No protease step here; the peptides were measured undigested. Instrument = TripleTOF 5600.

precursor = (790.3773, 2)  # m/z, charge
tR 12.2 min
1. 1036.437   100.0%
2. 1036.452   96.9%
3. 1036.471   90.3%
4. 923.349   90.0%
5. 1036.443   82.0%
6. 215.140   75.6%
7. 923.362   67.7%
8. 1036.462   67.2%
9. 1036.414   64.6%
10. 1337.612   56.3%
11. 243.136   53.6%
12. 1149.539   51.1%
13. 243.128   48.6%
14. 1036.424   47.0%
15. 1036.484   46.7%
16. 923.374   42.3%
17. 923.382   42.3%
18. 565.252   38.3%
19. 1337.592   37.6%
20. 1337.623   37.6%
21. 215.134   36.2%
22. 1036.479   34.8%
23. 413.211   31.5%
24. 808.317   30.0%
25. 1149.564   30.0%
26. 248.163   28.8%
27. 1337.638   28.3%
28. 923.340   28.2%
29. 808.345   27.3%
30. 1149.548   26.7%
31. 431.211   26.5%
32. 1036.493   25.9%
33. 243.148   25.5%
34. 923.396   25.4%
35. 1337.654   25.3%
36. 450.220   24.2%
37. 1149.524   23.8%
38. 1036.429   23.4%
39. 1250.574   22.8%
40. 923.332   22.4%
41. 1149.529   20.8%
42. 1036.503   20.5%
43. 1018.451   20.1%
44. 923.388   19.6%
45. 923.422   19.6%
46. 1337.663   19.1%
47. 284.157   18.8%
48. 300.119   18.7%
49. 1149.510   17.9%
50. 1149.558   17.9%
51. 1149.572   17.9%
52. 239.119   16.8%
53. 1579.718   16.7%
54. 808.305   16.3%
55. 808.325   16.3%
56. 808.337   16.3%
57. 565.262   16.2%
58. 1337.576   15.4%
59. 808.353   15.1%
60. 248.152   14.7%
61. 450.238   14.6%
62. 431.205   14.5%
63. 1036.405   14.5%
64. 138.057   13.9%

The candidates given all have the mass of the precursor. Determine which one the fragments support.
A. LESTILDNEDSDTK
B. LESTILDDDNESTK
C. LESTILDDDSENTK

The peptide is LESTILDNEDSDTK (A).

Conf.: confident
Matched peaks: 215.14 = a2; 243.14 = b2; 248.16 = y2; 413.21 = b4-H2O; 431.21 = b4; 450.22 = y4; 565.25 = y5; 808.34 = y7; 923.36 = y8; 1018.45 = y9-H2O; 1036.44 = y9; 1149.53 = y10; 1250.57 = y11; 1337.61 = y12; 1579.72 = p